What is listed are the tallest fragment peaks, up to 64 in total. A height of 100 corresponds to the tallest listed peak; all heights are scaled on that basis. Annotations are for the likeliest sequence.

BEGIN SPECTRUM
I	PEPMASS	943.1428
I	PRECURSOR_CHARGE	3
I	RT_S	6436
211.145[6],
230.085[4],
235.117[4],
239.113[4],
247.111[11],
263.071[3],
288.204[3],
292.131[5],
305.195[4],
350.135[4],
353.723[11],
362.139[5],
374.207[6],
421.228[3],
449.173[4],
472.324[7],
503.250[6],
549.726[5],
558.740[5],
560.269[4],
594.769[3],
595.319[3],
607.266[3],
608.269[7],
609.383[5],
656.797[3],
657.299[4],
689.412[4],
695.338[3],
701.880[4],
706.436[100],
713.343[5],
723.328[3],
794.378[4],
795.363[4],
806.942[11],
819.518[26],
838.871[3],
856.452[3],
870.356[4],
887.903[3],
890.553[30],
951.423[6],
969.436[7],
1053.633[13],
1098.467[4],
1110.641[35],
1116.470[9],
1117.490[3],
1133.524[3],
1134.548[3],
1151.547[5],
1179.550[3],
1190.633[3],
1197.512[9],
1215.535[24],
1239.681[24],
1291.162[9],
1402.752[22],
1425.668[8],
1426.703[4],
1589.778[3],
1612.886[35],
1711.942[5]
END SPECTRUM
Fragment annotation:
ion	m/z
y6	706.44
y14	1612.89
y10	1110.64
y8	890.55
y7	819.52
b12	1215.54
y11	1239.68
y12	1402.75
y9	1053.63
y14(2+)	806.94
b2	247.11
y6(2+)	353.72
b12-H2O	1197.51
b11	1116.47
y24(2+)	1291.16
b14	1425.67
y4	472.32
b12(2+)	608.27
b18(2+)	969.44
int. PI	211.15
b10-CH4SO	951.42
int. PIY	374.21
int. PIYE	503.25
b11-H2O(2+)	549.73
b14(2+)	713.34
y15	1711.94
b3	362.14
int. GYA	292.13
b11(2+)	558.74
y5	609.38
y5(2+)	305.20
int. YEG	350.14
b13(2+) 13C	657.30
b11-H2O	1098.47
b4	449.17
int. TH	239.11
int. PIYEG	560.27
y12(2+)	701.88
y6-NH3	689.41
b13(2+)	656.80
b17(2+)	887.90
y2	288.20
int. M(ox)D	263.07
Candidate: VM(ox)DSGDGVTHTVPIYEGYALPHAILR
Estimated confidence: 99%
PTMs: oxidation on M2
Formula: C126H195N33O39S
Error: +1.9 ppm
Matched intensity: 88%
Cleavages seen: 16 of 25
Observed mass: 2826.407 Da
Cleavage: one end was not made by the enzyme
Order not shown by the fragments: V1-M2, G5-T11, A23-I24, L25-R26

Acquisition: This sample is of Mus musculus origin. Proteolysis: trypsin. Mass spectrometer Orbitrap Exploris 480, fragmentation HCD.